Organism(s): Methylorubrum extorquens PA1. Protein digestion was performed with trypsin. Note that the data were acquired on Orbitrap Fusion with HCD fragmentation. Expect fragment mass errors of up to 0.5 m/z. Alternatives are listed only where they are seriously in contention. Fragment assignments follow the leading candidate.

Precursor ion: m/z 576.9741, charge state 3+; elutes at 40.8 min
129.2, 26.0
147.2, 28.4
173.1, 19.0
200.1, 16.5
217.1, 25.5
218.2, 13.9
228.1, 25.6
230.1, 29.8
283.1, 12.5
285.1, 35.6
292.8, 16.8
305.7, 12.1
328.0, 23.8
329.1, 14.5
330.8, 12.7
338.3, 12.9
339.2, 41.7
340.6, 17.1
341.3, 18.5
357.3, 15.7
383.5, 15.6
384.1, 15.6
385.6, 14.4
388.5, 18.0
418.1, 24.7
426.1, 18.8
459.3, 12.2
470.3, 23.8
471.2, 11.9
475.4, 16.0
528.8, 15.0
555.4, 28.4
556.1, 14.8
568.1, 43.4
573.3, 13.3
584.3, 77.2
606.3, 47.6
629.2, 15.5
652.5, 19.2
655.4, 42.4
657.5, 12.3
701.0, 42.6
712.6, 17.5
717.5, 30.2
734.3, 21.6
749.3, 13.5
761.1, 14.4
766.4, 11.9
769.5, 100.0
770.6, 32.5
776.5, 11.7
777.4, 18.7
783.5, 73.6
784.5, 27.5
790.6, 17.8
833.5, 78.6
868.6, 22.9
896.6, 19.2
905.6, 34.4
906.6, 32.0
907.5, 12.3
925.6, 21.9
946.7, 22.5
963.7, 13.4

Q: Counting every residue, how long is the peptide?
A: Its length is 15 residues.

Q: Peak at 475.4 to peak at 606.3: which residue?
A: The spacing of 130.9 matches methionine (M), whose residue mass is 131.0.

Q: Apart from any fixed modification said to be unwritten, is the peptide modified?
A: The answer is no.

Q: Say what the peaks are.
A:
147.2	y1 +K
218.2	y2 +A
475.4	y4 +QE
606.3	y5 +M
734.3	y6 +Q
833.5	y7 +V
946.7	y8 +I
573.3	y10^2+ +AQ
357.3	b3 +REA
470.3	b4 +L
584.3	b5 +N
292.8	b5^2+
655.4	b6 +A
783.5	b7 +Q
896.6	b8 +I
339.2	b3-H2O
129.2	a1
784.5	b7 13C

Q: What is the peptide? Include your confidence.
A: REALNAQIVQMQEAK, secure, 99%

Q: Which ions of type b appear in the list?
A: b3, b4, b5, b6, b7 and b8.